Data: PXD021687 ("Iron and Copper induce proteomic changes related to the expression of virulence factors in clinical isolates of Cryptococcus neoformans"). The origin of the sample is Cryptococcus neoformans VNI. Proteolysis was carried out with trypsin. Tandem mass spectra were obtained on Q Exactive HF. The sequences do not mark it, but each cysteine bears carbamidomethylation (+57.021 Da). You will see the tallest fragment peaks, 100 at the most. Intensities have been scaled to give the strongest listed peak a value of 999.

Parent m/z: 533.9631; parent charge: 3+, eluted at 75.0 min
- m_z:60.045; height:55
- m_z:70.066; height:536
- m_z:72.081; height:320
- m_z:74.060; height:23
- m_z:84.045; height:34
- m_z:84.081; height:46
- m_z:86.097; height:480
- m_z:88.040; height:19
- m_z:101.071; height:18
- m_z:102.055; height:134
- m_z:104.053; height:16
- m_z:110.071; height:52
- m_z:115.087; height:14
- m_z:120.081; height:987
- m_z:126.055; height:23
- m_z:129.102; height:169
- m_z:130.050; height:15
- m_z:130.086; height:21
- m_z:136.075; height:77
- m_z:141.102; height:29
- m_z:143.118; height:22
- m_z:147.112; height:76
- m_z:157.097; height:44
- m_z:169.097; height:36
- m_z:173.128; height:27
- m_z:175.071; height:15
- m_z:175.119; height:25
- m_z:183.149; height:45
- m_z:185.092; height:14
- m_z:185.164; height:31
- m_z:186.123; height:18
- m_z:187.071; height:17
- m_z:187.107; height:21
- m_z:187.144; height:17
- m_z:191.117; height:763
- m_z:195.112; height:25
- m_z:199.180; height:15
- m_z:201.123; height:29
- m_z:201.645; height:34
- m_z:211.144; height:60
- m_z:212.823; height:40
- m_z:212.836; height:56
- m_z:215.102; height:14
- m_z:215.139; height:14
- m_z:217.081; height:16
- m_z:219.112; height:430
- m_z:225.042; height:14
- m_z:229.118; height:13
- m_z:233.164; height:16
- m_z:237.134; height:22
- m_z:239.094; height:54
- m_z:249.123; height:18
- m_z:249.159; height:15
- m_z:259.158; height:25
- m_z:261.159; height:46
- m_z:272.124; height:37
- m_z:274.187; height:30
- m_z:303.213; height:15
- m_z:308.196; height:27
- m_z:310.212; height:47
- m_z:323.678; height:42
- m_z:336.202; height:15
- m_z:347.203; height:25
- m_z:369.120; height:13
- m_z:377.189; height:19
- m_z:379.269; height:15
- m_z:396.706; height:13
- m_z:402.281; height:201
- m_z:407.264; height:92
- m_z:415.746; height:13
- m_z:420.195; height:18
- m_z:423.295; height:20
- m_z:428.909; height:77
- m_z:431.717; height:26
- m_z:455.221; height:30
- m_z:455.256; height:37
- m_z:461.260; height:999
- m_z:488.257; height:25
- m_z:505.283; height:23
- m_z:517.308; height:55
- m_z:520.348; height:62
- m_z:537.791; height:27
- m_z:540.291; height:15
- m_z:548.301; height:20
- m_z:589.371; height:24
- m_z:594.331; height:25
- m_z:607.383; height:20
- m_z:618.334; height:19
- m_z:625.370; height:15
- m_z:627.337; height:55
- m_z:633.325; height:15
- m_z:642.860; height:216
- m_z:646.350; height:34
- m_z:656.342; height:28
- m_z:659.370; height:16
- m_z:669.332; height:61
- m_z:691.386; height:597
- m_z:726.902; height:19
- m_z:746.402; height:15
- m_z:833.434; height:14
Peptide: FAPPLVISEEDVRK, probability 99%
Modified residues: none; Molecular formula: C73H118N18O22; Error: +0.4 ppm; Share of listed intensity explained: 84%; Cleavages seen: 12 of 13
Peak labels:
461.26 → y12^3
120.08 → imm(F)
191.12 → a2
691.39 → y12^2
70.07 → imm(P)
86.10 → imm(L/I)
219.11 → b2
72.08 → imm(V)
642.86 → y11^2
402.28 → y3
129.10 → y1-H2O
102.06 → imm(E)
407.26 → internal PPLV
428.91 → y11^3
147.11 → y1
520.35 → internal PPLVI
211.14 → internal PL
60.05 → imm(S)
517.31 → y4
310.21 → internal PLV
84.08 → imm(K-NH3)
183.15 → internal PL-CO
323.68 → y5^2
169.10 → internal AP
84.05 → imm(E-H2O)
201.65 → y3^2
646.35 → y5
201.12 → internal IS
141.10 → internal AP-CO
308.20 → internal PPL
537.79 → y9^2
173.13 → internal IS-CO
431.72 → y7^2
594.33 → y10^2
195.11 → internal PP
488.26 → y8^2
259.16 → y4^2
74.06 → y1^2
187.11 → internal DV-CO
130.09 → y1-NH3
423.30 → internal PLVI
607.38 → internal PPLVIS
88.04 → imm(D)
726.90 → y13^2
217.08 → internal SE
303.21 → y2
625.37 → b6
215.10 → internal DV